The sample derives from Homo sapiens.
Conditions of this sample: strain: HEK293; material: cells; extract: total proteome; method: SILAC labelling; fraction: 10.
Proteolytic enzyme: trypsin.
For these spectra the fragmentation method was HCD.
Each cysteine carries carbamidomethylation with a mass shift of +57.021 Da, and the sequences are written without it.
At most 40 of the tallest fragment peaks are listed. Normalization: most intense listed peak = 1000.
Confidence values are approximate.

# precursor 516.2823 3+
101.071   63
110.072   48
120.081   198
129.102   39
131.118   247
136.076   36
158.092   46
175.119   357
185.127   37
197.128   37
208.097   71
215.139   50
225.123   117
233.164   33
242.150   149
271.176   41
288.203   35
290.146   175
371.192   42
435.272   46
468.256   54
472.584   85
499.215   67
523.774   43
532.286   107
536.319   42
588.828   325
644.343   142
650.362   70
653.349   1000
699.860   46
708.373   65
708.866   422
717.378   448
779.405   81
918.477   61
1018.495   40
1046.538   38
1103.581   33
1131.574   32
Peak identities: 175.12 y(1) +R, 288.20 y(2) +L, 435.27 y(3) +F, 536.32 y(4) +T, 650.36 y(5) +N, 779.41 y(6) +E, 468.26 y(7)++ +R, 532.29 y(8)++ +Q, 588.83 y(9)++ +L, 653.35 y(10)++ +E, 717.38 y(11)++ +Q, 242.15 b(2) +LQ, 371.19 b(3) +E, 158.09 y(1)-NH3, 271.18 y(2)-NH3, 918.48 y(7)-NH3, 1046.54 y(8)-NH3, 523.77 y(8)-NH3++, 644.34 y(10)-H2O++, 708.37 y(11)-H2O++, 708.87 y(11)-NH3++, 225.12 b(2)-NH3, 101.07 imm. Q, 120.08 imm. F
Likeliest peptide: LQELQRENTFLR, very strong
Modified residues: none | Theoretical neutral mass: 1545.8263 Da | Error: -0.8 ppm | Bonds covered: 11 of 11 | Observed mass: 1545.825 Da | Order not fixed by the main ion series: none